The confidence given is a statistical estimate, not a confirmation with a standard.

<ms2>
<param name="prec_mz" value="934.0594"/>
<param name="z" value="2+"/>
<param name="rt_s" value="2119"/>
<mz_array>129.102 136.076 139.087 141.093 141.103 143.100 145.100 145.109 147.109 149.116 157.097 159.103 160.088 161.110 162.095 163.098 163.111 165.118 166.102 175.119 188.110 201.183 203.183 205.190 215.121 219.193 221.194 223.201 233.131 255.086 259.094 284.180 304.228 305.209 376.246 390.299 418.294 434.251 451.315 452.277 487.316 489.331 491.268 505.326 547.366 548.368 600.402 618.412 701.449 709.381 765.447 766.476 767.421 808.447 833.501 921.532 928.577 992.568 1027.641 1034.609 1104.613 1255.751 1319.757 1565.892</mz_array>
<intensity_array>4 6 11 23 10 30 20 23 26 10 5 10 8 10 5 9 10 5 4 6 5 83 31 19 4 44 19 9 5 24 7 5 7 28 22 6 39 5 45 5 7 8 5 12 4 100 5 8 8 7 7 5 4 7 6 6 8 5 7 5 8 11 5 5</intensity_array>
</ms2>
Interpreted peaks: [(451.315, "y(1)+"), (548.368, "y(2)+"), (418.294, "b(1)+"), (505.326, "b(2)+"), (618.412, "b(3)+"), (765.447, "b(4)+"), (992.568, "b(6)+"), (1319.757, "b(9)+"), (487.316, "b(2)-H2O+"), (600.402, "b(3)-H2O+"), (701.449, "b(4)-CH4SO+"), (928.577, "b(6)-CH4SO+"), (1027.641, "b(7)-CH4SO+"), (1255.751, "b(9)-CH4SO+"), (390.299, "a(1)+"), (305.209, "tag ion")]
Proposed peptide: [+304.2054]-LSLM[+15.9949]LNVIDPK[+304.2054] (confidence 0.99)
Calculated monoisotopic mass: 1866.1110 Da; Matched intensity: 33%; Cleavages seen: 7 of 10; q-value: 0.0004; Neutral mass: 1866.104 Da; Residues whose order the peaks leave open: L5-N6, V7-D9

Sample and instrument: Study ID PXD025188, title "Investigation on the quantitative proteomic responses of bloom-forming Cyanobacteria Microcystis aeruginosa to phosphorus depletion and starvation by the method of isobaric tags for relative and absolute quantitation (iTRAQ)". Material from Microcystis aeruginosa was analysed. Experimental condition: strain: FACHB-905; material: cells; medium: BG-11 with varied phosphorus; time: 7 days; mixed conditions: phosphorus 5.4 mg/L (2 replicates), 0.054 mg/L (3 replicates), 0 mg/L (3 replicates); fraction: SCX fraction 5. Protease used: trypsin. MS/MS on Q Exactive HF, fragmentation by HCD.